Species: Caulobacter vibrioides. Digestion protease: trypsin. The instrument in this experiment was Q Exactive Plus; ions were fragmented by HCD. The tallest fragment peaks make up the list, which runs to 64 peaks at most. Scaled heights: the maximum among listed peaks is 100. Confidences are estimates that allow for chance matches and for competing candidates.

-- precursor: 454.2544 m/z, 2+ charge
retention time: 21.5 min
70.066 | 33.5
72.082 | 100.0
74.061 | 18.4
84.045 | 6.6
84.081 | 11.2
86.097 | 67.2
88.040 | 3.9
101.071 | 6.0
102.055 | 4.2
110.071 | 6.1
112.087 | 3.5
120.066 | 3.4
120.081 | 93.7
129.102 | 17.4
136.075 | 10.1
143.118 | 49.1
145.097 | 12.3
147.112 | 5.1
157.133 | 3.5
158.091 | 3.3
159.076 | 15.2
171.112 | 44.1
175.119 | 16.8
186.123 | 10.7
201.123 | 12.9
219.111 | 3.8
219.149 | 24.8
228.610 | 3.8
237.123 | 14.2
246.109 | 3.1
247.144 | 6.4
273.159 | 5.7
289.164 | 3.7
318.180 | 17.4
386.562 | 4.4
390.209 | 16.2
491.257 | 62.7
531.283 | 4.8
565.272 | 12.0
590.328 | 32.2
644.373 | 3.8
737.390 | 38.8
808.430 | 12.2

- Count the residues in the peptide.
  It has 9 residues.

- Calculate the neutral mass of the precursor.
  Neutral mass: 906.494 Da; formula: (m/z − 1.00728) × 2.

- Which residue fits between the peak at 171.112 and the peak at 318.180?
  That is a gap of 147.068, so it matches phenylalanine (F) (residue mass 147.068).

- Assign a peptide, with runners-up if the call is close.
  VAFVTGGTR
Confidence: 99%

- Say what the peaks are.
  72.082 imm(V) | 120.081 imm(F) | 491.257 y(5) | 143.118 a(2) | 171.112 b(2) | 737.390 y(7) | 590.328 y(6) | 219.149 int FV-CO | 74.061 imm(T) | 318.180 b(3) | 175.119 y(1) | 390.209 y(4) | 159.076 int TG | 201.123 int VT | 808.430 y(8) | 247.144 int FV | 219.111 int AF | 112.087 imm(R-NH3) | 158.091 y(1)-NH3

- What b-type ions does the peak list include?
  b2 and b3.

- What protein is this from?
  Acetoacetyl-CoA reductase (CCNA_00545, A0A0H3C629), residues 4 to 12.

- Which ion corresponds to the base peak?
  The peak at m/z 72.082 comes from imm(V), that is, the immonium ion of valine.